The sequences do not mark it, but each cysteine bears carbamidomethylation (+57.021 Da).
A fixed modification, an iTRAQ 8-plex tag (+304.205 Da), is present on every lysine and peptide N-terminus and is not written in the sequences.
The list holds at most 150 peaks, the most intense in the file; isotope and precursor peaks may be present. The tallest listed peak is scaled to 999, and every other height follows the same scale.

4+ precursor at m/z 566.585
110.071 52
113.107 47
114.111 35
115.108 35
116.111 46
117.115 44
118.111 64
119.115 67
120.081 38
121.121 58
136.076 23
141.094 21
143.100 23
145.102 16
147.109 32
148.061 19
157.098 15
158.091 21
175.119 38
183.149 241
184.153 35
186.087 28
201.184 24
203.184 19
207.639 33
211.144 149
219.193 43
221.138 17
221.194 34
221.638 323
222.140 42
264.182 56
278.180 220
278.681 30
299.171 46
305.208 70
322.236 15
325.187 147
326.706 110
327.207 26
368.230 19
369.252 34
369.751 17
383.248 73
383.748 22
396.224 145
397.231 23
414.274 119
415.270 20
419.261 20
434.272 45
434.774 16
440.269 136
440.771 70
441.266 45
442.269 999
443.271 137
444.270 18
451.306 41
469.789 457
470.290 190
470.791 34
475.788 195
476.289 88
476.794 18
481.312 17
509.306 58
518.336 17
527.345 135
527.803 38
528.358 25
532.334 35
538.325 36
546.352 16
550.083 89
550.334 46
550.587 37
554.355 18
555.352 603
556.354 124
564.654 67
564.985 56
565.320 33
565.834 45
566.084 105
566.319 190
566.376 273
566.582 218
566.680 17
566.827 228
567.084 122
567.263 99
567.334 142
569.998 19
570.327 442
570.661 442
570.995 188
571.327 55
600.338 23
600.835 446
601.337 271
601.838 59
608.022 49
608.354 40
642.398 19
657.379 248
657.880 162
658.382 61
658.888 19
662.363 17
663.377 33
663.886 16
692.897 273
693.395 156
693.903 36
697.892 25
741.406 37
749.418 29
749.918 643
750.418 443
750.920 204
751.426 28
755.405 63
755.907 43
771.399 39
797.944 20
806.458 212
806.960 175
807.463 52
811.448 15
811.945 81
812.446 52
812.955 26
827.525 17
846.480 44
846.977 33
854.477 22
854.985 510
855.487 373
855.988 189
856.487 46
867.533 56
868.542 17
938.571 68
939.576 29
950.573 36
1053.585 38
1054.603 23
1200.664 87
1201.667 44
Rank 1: HIPLNAIFDAPYKR
P(correct): 99%
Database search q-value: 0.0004
Residues whose order the peaks leave open: P11-K13
Marked peaks: Imm-H = 110.071 | reporter ion = 113.107 | reporter ion = 114.111 | reporter ion = 115.108 | reporter ion = 116.111 | reporter ion = 117.115 | reporter ion = 118.111 | reporter ion = 119.115 | reporter ion = 121.121 | Imm-Y = 136.076 | y1-NH3 = 158.091 | y1 = 175.119 | internal-IP-CO = 183.149 | internal-IP-CO iso1 = 184.153 | internal-NA = 186.087 | internal-IP = 211.144 | b1²⁺ = 221.638 | b1²⁺ iso1 = 222.140 | b2²⁺ = 278.180 | b2²⁺ iso1 = 278.681 | internal-LNA = 299.171 | internal-PLN = 325.187 | b3²⁺ = 326.706 | b3²⁺ iso1 = 327.207 | b4²⁺ = 383.248 | b4²⁺ iso1 = 383.748 | internal-PLNA = 396.224 | internal-PLNA iso1 = 397.231 | a1 = 414.274 | y4²⁺ = 434.272 | y4²⁺ iso1 = 434.774 | b5²⁺ = 440.269 | b5²⁺ iso1 = 440.771 | b1 = 442.269 | b1 iso1 = 443.271 | b1 iso2 = 444.270 | y5²⁺ = 469.789 | y5²⁺ iso1 = 470.290 | y5²⁺ iso2 = 470.791 | b6²⁺ = 475.788 | b6²⁺ iso1 = 476.289 | b6²⁺ iso2 = 476.794 | internal-PLNAI = 509.306 | b7²⁺ = 532.334 | b2 = 555.352 | b2 iso1 = 556.354 | p⁴⁺ = 566.582 | y12³⁺ = 570.327 | y12³⁺ iso1 = 570.661 | y12³⁺ iso2 = 570.995 | y12³⁺ iso3 = 571.327 | y7²⁺ = 600.835 | y7²⁺ iso1 = 601.337 | y7²⁺ iso2 = 601.838 | y13³⁺ = 608.022 | y13³⁺ iso1 = 608.354 | y8²⁺ = 657.379 | y8²⁺ iso1 = 657.880 | y8²⁺ iso2 = 658.382 | y8²⁺ iso3 = 658.888 | b9²⁺ = 663.377 | y9²⁺ = 692.897 | y9²⁺ iso1 = 693.395 | y9²⁺ iso2 = 693.903 | y10-NH3²⁺ = 741.406 | y10²⁺ = 749.918 | y10²⁺ iso1 = 750.418 | y10²⁺ iso2 = 750.920 | y10²⁺ iso3 = 751.426 | y11-NH3²⁺ = 797.944 | y11²⁺ = 806.458 | y11²⁺ iso1 = 806.960 | y11²⁺ iso2 = 807.463 | y12-NH3²⁺ = 846.480 | y12-NH3²⁺ iso1 = 846.977 | y12²⁺ = 854.985 | y12²⁺ iso1 = 855.487 | y12²⁺ iso2 = 855.988 | y12²⁺ iso3 = 856.487 | y4 = 867.533 | y4 iso1 = 868.542 | y5 = 938.571 | y5 iso1 = 939.576 | b6 = 950.573 | y6 = 1053.585 | y7 = 1200.664 | y7 iso1 = 1201.667

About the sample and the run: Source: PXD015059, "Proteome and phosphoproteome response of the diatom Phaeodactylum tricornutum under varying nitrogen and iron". Sample source (organism): Phaeodactylum tricornutum. Experimental condition: material: cells. Proteolysis: trypsin. Acquisition was done on LTQ Orbitrap Velos.